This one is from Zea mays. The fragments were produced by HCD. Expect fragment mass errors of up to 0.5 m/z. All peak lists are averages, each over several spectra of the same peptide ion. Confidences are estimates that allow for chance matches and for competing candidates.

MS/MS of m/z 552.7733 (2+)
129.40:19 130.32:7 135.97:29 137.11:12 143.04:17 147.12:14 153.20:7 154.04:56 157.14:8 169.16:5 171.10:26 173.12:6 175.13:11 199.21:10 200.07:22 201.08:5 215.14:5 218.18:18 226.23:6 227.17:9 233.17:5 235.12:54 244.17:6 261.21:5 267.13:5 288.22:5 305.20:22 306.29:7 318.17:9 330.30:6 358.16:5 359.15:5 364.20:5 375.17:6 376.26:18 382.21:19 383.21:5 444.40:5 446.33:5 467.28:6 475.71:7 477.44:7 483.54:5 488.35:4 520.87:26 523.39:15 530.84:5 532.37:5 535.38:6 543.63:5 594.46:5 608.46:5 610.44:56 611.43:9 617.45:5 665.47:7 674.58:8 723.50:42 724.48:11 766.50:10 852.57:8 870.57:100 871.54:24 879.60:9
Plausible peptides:
  SM[+15.9949]FLSFASAK 99%
Mods: oxidation on M2; Chemical formula: C50H77N11O15S; Theoretical neutral mass: 1103.5321 Da; Intensity explained: 49%; Backbone bonds with an ion: 8 of 9; Order not shown by the fragments: S1-M2
Fragment matches: 147.12 = y_1; 218.18 = y_2; 235.12 = b_2; 288.22 = y_3-NH3; 305.20 = y_3; 364.20 = b_3-H2O; 376.26 = y_4; 382.21 = b_3; 383.21 = b_3 13C; 467.28 = a_4; 523.39 = y_5; 610.44 = y_6; 611.43 = y_6 13C; 723.50 = y_7; 724.48 = y_7 13C; 852.57 = y_8-H2O; 870.57 = y_8; 871.54 = y_8 13C